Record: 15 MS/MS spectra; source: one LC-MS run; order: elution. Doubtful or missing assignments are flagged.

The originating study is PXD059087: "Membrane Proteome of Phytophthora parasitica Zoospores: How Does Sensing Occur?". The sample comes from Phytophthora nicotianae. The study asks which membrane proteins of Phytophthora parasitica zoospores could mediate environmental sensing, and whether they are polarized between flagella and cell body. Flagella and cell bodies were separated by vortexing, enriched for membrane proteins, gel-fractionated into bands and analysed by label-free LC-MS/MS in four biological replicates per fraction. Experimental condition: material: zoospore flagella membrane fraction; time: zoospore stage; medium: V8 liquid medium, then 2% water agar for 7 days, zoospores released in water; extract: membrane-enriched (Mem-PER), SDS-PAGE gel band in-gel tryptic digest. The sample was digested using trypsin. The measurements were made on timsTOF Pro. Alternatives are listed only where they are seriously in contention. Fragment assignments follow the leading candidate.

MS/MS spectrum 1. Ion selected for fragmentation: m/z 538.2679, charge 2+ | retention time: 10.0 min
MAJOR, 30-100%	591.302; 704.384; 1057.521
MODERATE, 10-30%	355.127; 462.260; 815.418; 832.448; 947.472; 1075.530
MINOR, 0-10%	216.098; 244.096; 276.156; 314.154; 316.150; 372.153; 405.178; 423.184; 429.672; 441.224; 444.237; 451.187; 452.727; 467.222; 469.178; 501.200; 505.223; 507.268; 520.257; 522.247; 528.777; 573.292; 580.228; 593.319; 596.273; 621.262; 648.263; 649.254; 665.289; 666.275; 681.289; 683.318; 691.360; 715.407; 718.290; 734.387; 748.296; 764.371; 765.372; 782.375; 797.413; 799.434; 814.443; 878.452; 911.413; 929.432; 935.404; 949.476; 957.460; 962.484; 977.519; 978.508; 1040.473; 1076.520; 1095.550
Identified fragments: 216.098 (a2), 244.096 (b2), 276.156 (y2), 316.150 (int. ESV), 355.127 (b3-17), 372.153 (b3), 462.260 (y4), 467.222 (b4-18), 573.292 (y5-18), 591.302 (y5), 596.273 (b5-18), 704.384 (y6), 782.375 (b7-18), 814.443 (y7-18), 815.418 (y7-17), 832.448 (y7), 911.413 (b8-18), 929.432 (b8), 947.472 (y8), 1075.530 (precursor)
Shortlist:
1) QN(deam)QLESVEK: 0.90
2) Q(deam)NQLESVEK: 0.05
Mods: deamidation on N2 | Theoretical neutral mass: 1074.5193 Da | Error: +1.8 ppm | Measured neutral mass: 1074.521 Da | Stretches of unproven order: S6-V7

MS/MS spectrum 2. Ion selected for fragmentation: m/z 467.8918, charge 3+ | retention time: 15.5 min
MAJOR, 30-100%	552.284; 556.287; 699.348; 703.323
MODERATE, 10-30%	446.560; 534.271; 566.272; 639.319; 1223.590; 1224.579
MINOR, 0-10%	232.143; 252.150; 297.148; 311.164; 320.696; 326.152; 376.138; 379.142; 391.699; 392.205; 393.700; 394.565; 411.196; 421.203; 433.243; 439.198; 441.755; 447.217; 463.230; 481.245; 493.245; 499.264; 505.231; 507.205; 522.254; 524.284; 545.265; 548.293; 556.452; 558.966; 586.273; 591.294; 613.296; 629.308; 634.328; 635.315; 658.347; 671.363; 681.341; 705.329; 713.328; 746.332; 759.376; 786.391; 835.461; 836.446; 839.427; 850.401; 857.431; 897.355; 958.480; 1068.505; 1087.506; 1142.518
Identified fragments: 232.143 (y2), 439.198 (int. HETA), 446.560 (precursor-64^3), 463.230 (b4-18), 481.245 (b4), 499.264 (y5), 524.284 (a5), 534.271 (b5-18), 552.284 (b5), 556.287 (y6), 681.341 (b6-18), 699.348 (b6), 703.323 (y7), 786.391 (y8-64), 850.401 (y8), 857.431 (y9-64), 958.480 (y10-64), 1224.579 (y12-64)
Shortlist:
1) LHETAFM(ox)GN(-nh3)GLGR: 0.70
Measured neutral mass: 1400.654 Da

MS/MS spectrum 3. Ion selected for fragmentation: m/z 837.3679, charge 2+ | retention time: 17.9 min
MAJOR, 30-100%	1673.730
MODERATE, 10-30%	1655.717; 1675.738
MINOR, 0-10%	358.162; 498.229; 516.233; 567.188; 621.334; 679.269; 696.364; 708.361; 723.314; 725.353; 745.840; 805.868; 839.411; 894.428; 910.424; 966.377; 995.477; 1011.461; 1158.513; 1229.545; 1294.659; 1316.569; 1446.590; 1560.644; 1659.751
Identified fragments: 358.162 (b3), 498.229 (b5-18), 516.233 (b5), 621.334 (y5), 679.269 (b6), 708.361 (y6), 723.314 (y13^2), 894.428 (y8), 966.377 (b9), 995.477 (y9), 1158.513 (y10), 1229.545 (y11), 1316.569 (y12), 1560.644 (y14), 1673.730 (precursor)
Shortlist:
1) LDESAM(diox)TGESDLM(ox)VK: 0.90
Mods: dioxidation on M6 and oxidation on M13 | Theoretical neutral mass: 1672.7172 Da | Error: +2.4 ppm | Measured neutral mass: 1672.721 Da | Stretches of unproven order: G8-E9, D11-K15

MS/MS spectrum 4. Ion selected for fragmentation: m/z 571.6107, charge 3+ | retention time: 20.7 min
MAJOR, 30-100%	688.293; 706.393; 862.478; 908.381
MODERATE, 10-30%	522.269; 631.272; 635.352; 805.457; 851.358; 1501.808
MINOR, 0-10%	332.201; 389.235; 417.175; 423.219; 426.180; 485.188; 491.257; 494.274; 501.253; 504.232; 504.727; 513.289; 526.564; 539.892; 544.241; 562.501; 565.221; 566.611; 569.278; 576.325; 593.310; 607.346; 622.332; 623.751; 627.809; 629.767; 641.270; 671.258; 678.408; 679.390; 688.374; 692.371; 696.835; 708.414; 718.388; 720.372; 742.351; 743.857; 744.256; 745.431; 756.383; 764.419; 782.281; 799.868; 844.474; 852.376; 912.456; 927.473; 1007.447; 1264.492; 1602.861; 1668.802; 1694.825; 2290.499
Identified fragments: 417.175 (y8-18^2), 426.180 (y8^2), 494.274 (a5), 504.232 (y10^2), 522.269 (b5), 544.241 (y5), 631.272 (y6), 635.352 (b6), 671.258 (y7-17), 688.293 (y7), 688.374 (b7-18), 706.393 (b7), 805.457 (b8), 844.474 (b9-18), 851.358 (y8), 862.478 (b9), 908.381 (y9), 1007.447 (y10)
Shortlist:
1) LDHGVLAVGYGSDN(-nh3)GQK: 0.65
2) LDHGVLAVGYGSDNGQ(-nh3)K: 0.10
Measured neutral mass: 1711.810 Da

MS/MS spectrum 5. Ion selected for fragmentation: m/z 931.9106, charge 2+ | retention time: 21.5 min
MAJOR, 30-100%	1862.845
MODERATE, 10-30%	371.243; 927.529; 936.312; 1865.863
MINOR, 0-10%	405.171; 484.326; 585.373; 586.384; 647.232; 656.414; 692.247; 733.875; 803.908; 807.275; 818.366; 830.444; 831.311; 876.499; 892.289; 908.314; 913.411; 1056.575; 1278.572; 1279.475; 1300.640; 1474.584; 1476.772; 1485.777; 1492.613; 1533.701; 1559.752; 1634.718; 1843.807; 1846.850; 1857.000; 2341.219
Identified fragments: 371.243 (y3), 484.326 (y4), 585.373 (y5), 656.414 (y6), 692.247 (b5), 807.275 (b6), 908.314 (a7), 927.529 (y9), 936.312 (b7), 1056.575 (y10), 1300.640 (y12), 1474.584 (b13-18), 1492.613 (b13), 1634.718 (y14), 1862.845 (precursor)
Shortlist:
1) LDC(pam)C(cam)EDEPSSATIPVR: 0.90
Mods: propionamide on C3 and carbamidomethylation on C4 | Theoretical neutral mass: 1861.8186 Da | Error: -6.4 ppm | Measured neutral mass: 1861.807 Da | Stretches of unproven order: L1-D2, C3-C4, P8-S10, P14-R16

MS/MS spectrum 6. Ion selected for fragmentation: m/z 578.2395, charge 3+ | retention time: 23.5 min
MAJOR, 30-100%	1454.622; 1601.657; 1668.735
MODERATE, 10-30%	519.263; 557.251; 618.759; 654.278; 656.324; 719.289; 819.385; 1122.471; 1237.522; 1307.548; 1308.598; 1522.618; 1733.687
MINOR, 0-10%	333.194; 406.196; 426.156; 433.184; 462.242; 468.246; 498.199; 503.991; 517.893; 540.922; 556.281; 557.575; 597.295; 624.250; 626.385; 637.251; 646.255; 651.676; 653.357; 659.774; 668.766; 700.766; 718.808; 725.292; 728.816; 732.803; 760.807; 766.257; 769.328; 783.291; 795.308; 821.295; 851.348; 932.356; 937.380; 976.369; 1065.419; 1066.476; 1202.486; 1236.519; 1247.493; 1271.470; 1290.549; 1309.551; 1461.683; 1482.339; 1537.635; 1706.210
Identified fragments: none
Shortlist: unassigned
Measured neutral mass: 1731.697 Da

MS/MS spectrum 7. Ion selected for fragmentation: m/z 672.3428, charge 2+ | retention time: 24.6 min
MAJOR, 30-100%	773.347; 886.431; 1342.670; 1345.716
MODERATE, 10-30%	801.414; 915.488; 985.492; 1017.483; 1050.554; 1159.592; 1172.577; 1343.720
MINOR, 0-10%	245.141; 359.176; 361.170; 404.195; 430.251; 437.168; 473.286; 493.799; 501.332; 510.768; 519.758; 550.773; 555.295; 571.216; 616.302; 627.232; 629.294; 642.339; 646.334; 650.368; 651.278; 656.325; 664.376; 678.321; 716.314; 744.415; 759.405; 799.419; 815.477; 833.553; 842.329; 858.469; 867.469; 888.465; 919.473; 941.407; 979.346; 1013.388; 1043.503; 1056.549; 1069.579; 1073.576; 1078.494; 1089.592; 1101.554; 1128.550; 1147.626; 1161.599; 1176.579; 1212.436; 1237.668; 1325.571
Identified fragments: 359.176 (b3), 716.314 (y6), 773.347 (y7), 886.431 (y8), 985.492 (y9)
Shortlist:
1) IMNVIGESVD(-h2o)ER: 0.15
2) IMNVIGES(-h2o)VDER: 0.05
3) IMNVIGESVDE(-h2o)R: 0.05
4) IMNVIGE(-h2o)SVDER: 0.05
Measured neutral mass: 1342.671 Da

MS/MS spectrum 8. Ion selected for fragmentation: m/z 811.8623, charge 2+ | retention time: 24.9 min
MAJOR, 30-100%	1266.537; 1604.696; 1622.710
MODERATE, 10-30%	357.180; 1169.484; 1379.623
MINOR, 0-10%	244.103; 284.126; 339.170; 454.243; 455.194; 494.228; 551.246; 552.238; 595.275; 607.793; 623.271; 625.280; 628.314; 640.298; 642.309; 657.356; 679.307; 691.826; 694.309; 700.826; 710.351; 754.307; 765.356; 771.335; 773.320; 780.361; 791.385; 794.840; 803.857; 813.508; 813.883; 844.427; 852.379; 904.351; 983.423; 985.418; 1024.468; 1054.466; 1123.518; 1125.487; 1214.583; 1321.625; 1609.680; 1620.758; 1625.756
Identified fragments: 284.126 (int. PN(deam)A), 339.170 (b3-18), 357.180 (b3), 494.228 (y4), 551.246 (b5-18), 552.238 (b5-17), 623.271 (y5), 640.298 (b6), 694.309 (y6), 754.307 (b7-17), 765.356 (y7), 771.335 (b7), 852.379 (y8), 983.423 (y9), 1054.466 (y10), 1169.484 (y11), 1266.537 (y12), 1379.623 (y13), 1622.710 (precursor)
Shortlist:
1) QDLPN(deam)AMSAAEMTDK: 0.99
Mods: deamidation on N5 | Theoretical neutral mass: 1621.6964 Da | Error: +8.4 ppm | Measured neutral mass: 1621.710 Da | Stretches of unproven order: Q1-D2, M12-K15

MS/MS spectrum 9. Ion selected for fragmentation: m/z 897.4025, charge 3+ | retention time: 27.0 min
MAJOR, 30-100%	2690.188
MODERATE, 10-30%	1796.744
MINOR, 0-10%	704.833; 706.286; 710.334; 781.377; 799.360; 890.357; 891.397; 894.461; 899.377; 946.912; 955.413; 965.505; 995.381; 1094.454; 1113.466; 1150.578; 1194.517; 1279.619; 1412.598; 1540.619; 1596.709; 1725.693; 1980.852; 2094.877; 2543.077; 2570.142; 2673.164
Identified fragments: none
Shortlist: no peptide assigned
Measured neutral mass: 2689.186 Da

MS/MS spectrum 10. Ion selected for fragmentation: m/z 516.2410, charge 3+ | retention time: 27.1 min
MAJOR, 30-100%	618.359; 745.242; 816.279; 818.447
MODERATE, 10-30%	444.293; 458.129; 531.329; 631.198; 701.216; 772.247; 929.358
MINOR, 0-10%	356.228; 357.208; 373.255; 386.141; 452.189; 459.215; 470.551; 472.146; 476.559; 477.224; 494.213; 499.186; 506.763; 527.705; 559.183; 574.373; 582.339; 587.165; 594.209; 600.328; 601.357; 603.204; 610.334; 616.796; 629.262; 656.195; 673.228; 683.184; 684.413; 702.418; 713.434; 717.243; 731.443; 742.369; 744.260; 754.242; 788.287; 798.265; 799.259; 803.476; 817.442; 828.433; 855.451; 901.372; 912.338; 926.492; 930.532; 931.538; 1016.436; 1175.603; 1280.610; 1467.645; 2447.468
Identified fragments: 356.228 (y3-17), 373.255 (y3), 444.293 (y4), 531.329 (y5), 603.204 (a6), 618.359 (y6), 631.198 (b6), 713.434 (y7-18), 717.243 (a7), 731.443 (y7), 745.242 (b7), 788.287 (a8), 798.265 (b8-18), 799.259 (b8-17), 816.279 (b8), 901.372 (a9), 912.338 (b9-17), 929.358 (b9)
Shortlist:
1) GFGTDENALSSAVVR plus an aluminium ion in place of three protons (+23.958 Da), site not determined: 0.90
Measured neutral mass: 1545.701 Da

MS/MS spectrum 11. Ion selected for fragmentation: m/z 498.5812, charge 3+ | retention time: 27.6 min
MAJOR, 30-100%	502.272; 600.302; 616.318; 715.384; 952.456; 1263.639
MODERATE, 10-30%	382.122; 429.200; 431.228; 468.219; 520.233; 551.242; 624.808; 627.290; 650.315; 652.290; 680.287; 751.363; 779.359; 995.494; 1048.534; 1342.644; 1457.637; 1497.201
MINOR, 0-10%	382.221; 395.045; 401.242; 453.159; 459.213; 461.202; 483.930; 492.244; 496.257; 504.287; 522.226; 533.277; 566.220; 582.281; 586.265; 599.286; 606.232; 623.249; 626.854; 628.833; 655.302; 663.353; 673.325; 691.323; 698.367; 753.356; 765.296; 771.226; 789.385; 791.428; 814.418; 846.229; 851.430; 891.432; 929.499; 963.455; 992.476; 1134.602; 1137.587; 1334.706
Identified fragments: 382.122 (b3), 431.228 (y4), 453.159 (b4), 502.272 (y5), 599.286 (y6-17), 616.318 (y6), 652.290 (a7), 680.287 (b7), 698.367 (y7-17), 715.384 (y7), 751.363 (a8), 779.359 (b8), 992.476 (b10)
Shortlist:
1) DIEAIGGVVNAQAGR plus an aluminium ion in place of three protons (+23.958 Da), site not determined: 0.90
Measured neutral mass: 1492.722 Da

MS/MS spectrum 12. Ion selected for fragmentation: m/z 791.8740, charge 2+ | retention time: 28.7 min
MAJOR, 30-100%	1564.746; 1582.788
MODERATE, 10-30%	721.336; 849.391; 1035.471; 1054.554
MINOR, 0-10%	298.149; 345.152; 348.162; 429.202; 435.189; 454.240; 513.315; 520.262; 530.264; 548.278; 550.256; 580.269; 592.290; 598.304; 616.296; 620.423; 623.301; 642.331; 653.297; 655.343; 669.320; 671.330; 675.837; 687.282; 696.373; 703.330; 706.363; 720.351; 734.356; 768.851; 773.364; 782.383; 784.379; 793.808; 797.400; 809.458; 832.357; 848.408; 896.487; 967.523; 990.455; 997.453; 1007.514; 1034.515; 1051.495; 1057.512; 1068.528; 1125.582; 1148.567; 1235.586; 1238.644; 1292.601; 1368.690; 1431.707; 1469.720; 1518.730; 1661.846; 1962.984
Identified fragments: 348.162 (b3), 435.189 (b4), 530.264 (b5-18), 548.278 (b5), 592.290 (y5), 703.330 (y6-18), 706.363 (a6), 721.336 (y6), 734.356 (b6), 832.357 (y7-17), 849.391 (y7), 1035.471 (y8), 1148.567 (y9), 1235.586 (y10)
Shortlist:
1) M(ox)SLSLWQQ(deam)GTC(cam)VR: 0.85
2) M(ox)SLSLWQ(deam)QGTC(cam)VR: 0.10
Mods: oxidation on M1, deamidation on Q8 and carbamidomethylation on C11 | Theoretical neutral mass: 1581.7279 Da | Error: +3.5 ppm | Measured neutral mass: 1581.733 Da | Stretches of unproven order: M1-L3, G9-R13

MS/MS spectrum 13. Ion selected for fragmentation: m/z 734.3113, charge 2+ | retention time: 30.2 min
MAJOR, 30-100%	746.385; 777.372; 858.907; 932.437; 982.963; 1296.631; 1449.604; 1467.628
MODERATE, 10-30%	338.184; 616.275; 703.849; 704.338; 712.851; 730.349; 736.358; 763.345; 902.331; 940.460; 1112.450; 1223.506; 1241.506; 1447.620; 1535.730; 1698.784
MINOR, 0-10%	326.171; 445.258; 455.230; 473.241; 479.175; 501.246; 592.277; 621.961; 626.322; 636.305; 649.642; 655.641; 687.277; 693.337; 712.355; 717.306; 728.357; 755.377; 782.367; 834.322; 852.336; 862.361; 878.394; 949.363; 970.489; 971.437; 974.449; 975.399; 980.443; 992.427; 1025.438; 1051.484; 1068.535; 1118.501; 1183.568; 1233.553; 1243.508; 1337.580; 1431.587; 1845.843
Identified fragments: 338.184 (y2), 501.246 (y3), 616.275 (y4), 763.345 (y5), 834.322 (b7-18), 852.336 (b7), 902.331 (y6), 949.363 (b8-18), 1112.450 (y8), 1223.506 (y9-18), 1241.506 (y9)
Shortlist:
1) EPEPIDFDYYR, carrying an aluminium ion in place of three protons (+23.958 Da) at an undetermined site: 0.40
Measured neutral mass: 1466.608 Da

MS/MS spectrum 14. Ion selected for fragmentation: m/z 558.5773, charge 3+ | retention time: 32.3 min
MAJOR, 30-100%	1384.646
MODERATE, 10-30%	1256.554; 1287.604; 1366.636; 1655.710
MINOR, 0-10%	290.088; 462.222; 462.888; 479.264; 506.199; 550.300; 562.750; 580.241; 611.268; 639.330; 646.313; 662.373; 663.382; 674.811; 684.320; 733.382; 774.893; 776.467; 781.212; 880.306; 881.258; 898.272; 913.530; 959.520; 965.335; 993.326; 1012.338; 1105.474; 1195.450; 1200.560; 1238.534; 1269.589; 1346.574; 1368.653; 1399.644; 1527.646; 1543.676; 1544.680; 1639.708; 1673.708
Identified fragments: 462.222 (y13^3), 479.264 (y4), 550.300 (y5), 663.382 (y6), 684.320 (y13-17^2), 776.467 (y7), 898.272 (b8), 993.326 (b9-18), 1195.450 (b11), 1200.560 (y11), 1269.589 (y12-18), 1287.604 (y12), 1366.636 (y13-18), 1384.646 (y13), 1527.646 (y14-17), 1544.680 (y14)
Shortlist:
1) EC(cam)PSGDDVLLAFGQK, carrying a calcium ion in place of two protons (+37.947 Da) at an undetermined site: 0.90
Measured neutral mass: 1672.710 Da

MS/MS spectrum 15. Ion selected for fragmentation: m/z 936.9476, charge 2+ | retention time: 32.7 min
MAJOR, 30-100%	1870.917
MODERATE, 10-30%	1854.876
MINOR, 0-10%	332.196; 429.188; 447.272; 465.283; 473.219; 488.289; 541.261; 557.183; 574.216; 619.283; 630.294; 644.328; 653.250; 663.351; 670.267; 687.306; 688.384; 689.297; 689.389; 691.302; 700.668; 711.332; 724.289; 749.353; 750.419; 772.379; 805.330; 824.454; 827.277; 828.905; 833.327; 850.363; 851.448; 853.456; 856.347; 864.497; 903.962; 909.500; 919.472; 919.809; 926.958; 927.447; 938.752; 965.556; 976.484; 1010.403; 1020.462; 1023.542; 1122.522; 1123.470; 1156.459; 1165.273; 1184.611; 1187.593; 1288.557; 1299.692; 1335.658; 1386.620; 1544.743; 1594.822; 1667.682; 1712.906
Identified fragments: 332.196 (y3), 488.289 (y5), 557.183 (b5-17), 574.216 (b5), 670.267 (b6-17), 687.306 (b6), 750.419 (y7), 828.905 (y14^2), 833.327 (b7-17), 850.363 (b7), 1010.403 (b8), 1023.542 (y9), 1123.470 (b9), 1299.692 (y11)
Shortlist:
1) DTN(deam)NQLYC(cam)IYVGVGQK: 0.45
2) DTNN(deam)QLYC(cam)IYVGVGQK: 0.25
3) DTNNQ(deam)LYC(cam)IYVGVGQK: 0.25
Measured neutral mass: 1871.881 Da